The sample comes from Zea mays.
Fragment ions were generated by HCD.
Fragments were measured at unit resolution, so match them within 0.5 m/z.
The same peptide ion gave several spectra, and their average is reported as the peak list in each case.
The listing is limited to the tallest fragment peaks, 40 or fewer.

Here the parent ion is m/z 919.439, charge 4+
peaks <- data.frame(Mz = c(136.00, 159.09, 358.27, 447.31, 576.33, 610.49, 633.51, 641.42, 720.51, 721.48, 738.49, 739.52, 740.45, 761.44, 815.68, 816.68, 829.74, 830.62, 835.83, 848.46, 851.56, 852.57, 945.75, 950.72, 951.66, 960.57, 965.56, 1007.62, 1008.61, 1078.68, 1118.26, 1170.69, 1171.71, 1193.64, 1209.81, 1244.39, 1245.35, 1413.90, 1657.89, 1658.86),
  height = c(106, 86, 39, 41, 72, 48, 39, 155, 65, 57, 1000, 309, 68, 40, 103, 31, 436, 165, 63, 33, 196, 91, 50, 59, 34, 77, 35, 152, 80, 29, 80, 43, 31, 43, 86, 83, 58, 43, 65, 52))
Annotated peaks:
- y(3), 358.27
- y(6), 641.42
- y(7), 738.49
- y(8), 851.56
- y(10), 1007.62
- y(11), 1170.69
- b(9), 965.56
- b(10), 1078.68
- b(11), 1193.64
- b(16), 1657.89
- b(16)^2+, 829.74
- b(22)^2+, 1209.81
- b(23)^3+, 835.83
- y(7)-H2O, 720.51
- b(8)-H2O, 848.46
- b(23)-H2O^2+, 1244.39
- imm Y, 136.00
- imm W, 159.09
- y(7) M+1, 739.52
- y(8) M+1, 852.57
- y(10) M+1, 1008.61
- y(11) M+1, 1171.71
- b(16) M+1, 1658.86
Suggested sequence: APGETC[Carbamidomethyl]HIVIDHGGNVPYWEGQSYGVIPPGENPK, 90%
Formula: C164H240N44O51S | Monoisotopic mass: 3673.7260 Da | Bond coverage: 11 of 33 | Residues the ladder does not order: A1-V9, H12-V16, P17-Q22, G25-V26, P29-E31, N32-K34